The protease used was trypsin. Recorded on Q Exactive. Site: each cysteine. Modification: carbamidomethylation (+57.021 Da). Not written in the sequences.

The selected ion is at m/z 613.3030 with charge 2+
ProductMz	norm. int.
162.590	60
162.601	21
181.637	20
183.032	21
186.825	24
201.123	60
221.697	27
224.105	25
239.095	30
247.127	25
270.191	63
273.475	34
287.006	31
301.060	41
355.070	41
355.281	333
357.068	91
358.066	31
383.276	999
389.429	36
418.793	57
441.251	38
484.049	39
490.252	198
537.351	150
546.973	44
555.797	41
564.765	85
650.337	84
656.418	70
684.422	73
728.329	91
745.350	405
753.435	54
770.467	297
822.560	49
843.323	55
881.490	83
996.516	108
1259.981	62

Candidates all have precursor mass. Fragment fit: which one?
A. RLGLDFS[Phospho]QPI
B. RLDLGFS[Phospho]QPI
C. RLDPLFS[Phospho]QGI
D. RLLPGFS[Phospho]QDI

RLLPGFS[Phospho]QDI, candidate D.

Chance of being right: 0.99
Peak labels: y2 = 247.127, b2 = 270.191, a3 = 355.281, b3 = 383.276, b8-H3PO4^2 = 441.251, b5 = 537.351, a6 = 656.418, b6 = 684.422, y7-H3PO4 = 745.350, b7-H3PO4 = 753.435, y7 = 843.323, b8-H3PO4 = 881.490, b9-H3PO4 = 996.516